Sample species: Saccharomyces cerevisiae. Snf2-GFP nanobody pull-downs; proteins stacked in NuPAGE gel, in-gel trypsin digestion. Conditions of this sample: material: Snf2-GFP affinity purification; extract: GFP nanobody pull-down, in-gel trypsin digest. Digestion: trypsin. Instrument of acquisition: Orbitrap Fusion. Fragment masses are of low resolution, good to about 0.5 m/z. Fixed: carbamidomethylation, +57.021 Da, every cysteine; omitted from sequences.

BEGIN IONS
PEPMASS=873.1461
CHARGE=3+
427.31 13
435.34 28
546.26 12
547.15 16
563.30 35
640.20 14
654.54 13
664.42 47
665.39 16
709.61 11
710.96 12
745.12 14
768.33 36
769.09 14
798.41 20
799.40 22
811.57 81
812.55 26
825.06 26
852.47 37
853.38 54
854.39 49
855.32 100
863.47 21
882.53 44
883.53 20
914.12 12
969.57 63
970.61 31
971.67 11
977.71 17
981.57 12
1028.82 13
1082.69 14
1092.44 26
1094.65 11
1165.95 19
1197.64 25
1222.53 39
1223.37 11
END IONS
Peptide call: AELIKPIQN(+0.98)GEIIDISAFTQFLR
Match confidence: 90%
Not ruled out: AELIKPIQ(+0.98)NGEIIDISAFTQFLR [5%]
Mods: deamidation on N9
Calculated mass: 2616.4163 Da
Explained intensity: 59%
Bonds covered: 12 of 22
Residues whose order the peaks leave open: A1-I4, K5-I12
Labelled peaks for the leading candidate: 435.34 y3 +FLR, 563.30 y4 +Q, 664.42 y5 +T, 811.57 y6 +F, 882.53 y7 +A, 969.57 y8 +S, 1082.69 y9 +I, 1197.64 y10 +D, 427.31 b4, 654.54 b12^2, 710.96 b13^2 +I, 768.33 b14^2 +D, 825.06 b15^2 +I, 977.71 b18^2 +SAF, 1092.44 b20^2 +TQ, 1165.95 b21^2 +F, 1222.53 b22^2 +L, 546.26 y4-NH3, 665.39 y5 iso1, 812.55 y6 iso1, 883.53 y7 iso1, 970.61 y8 iso1